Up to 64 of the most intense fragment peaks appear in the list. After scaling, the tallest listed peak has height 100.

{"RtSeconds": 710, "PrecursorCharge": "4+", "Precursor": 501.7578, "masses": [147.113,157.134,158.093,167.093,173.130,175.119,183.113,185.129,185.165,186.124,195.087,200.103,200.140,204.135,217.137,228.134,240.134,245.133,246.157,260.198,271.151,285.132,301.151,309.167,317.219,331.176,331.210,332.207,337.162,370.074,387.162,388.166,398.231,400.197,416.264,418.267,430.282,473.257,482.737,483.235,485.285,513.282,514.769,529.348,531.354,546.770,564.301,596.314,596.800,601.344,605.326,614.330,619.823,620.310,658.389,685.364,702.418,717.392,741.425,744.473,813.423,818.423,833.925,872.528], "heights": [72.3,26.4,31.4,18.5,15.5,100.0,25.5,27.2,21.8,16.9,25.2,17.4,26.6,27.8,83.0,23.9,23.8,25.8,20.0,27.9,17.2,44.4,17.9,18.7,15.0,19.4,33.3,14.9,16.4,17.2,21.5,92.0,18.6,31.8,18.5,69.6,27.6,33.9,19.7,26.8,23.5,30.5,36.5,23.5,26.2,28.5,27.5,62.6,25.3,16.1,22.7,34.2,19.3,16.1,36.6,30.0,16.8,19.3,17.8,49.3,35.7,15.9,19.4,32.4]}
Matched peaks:
y1 +R: 175.119
y2 +A: 246.157
y8 2+: 482.737
y9 2+ +Q: 546.770
b2 +NR: 271.151
b3 +E: 400.197
b4 +L: 513.282
b5 +T: 614.330
b6 +A: 685.364
b7 +Q: 813.423
b10 2+ +VQS: 564.301
y1-NH3: 158.093
y9-CH4SO 2+: 514.769
b5-H2O: 596.314
a4: 485.285
int TAQ: 301.151
Best hit: NRELTAQVQSAREQM(+15.99)AR (confident, 99%)
Mods: oxidation on M15
Chemical formula: C79H138N30O29S
Calculated monoisotopic mass: 2002.9967 Da
Precursor error: +2.7 ppm
Explained intensity: 29%

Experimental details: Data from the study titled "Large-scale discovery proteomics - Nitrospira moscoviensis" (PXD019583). Sample species: Nitrospira moscoviensis. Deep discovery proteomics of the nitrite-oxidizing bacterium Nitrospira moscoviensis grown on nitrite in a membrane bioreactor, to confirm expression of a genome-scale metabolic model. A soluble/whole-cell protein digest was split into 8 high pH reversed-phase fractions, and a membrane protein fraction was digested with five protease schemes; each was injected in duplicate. Conditions of this sample: strain: M-1; genome: NZ_CP011801.1; material: cells; medium: NOB mineral salts medium with nitrite; setting: membrane bioreactor, steady state; extract: membrane protein fraction (DDM solubilised). Digest: trypsin. The spectra were recorded on Q Exactive.